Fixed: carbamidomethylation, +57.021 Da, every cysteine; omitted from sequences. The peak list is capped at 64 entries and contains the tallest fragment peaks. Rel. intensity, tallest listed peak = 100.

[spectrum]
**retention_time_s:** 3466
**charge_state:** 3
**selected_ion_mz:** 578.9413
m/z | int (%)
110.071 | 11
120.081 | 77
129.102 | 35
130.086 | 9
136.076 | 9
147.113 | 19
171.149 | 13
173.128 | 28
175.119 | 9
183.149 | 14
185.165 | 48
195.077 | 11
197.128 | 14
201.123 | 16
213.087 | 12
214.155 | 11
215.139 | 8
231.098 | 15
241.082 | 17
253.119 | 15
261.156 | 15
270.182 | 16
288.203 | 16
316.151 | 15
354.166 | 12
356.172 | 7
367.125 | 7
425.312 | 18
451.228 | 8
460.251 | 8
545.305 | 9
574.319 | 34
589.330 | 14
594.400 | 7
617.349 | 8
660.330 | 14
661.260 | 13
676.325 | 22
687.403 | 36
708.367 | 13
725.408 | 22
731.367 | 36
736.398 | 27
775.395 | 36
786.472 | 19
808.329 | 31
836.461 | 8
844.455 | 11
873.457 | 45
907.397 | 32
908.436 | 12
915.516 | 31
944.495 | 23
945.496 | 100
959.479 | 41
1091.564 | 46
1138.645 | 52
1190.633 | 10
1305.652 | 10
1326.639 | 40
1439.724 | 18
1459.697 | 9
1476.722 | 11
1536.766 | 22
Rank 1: EEGNDVFAHFSQINK
Match probability: 0.99
Next best: none close
PTMs: none
Precursor error: +0.7 ppm
Explained intensity: 29%
Cleavages seen: 10 of 14
Order taken from the database: G3-N4, S11-I13
Peak annotations: 110.071 = imm. H | 120.081 = imm. F | 129.102 = y1-H2O | 130.086 = y1-NH3 | 147.113 = y1 | 231.098 = a2 | 241.082 = b2-H2O | 261.156 = y2 | 356.172 = int FAH | 589.330 = y5 | 736.398 = y6 | 873.457 = y7 | 944.495 = y8 | 1091.564 = y9 | 1190.633 = y10 | 1305.652 = y11 | 1459.697 = y13-NH3 | 1476.722 = y13

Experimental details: The digest was prepared with trypsin. Analysis was carried out on Orbitrap Exploris 480.